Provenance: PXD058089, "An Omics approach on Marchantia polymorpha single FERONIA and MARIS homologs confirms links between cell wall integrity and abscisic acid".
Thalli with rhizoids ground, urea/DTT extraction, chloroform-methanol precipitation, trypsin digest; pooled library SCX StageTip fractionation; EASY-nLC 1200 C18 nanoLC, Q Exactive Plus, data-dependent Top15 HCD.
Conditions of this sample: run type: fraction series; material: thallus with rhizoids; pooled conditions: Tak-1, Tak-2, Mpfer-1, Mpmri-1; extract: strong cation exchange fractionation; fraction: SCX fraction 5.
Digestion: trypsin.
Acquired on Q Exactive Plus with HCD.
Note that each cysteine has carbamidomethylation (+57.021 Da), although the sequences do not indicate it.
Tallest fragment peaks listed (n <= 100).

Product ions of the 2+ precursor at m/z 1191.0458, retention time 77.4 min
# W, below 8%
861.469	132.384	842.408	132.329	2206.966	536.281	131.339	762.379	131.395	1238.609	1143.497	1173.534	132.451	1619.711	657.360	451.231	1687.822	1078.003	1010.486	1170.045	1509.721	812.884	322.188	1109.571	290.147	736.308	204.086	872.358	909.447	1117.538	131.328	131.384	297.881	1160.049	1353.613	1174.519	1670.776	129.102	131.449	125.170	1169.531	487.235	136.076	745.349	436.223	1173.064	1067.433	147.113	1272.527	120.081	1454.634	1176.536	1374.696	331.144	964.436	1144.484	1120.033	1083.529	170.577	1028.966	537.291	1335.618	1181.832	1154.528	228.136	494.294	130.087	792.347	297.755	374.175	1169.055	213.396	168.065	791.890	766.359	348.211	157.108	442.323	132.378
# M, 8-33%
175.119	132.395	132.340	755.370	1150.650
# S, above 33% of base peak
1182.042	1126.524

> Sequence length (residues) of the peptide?
Peptide length = 20 residues.

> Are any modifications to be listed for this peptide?
Nope.

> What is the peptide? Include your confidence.
EPVQSSEDRDEVTFPEFVDR
Confidence: almost certain

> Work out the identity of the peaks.
1182.042	p-H2O^2+
1126.524	y19^2+
175.119	y1
755.370	y12^2+
2206.966	b19
536.281	y4
762.379	y6
1238.609	y10
1143.497	b10
1619.711	b14
1078.003	y18^2+
1010.486	y8
1509.721	y12
812.884	y13^2+
1109.571	y9
290.147	y2
872.358	b8
909.447	y7
1117.538	y19-H2O^2+
1353.613	y11
745.349	y6-NH3
436.223	b4-H2O
1272.527	b11
120.081	imm F
1454.634	b13-H2O
964.436	y16^2+
1335.618	y11-H2O
228.136	int VQ
157.108	y1-H2O

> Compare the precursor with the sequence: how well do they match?
The theoretical value, m/z 1191.0482, yields a relative error of -2.0 ppm.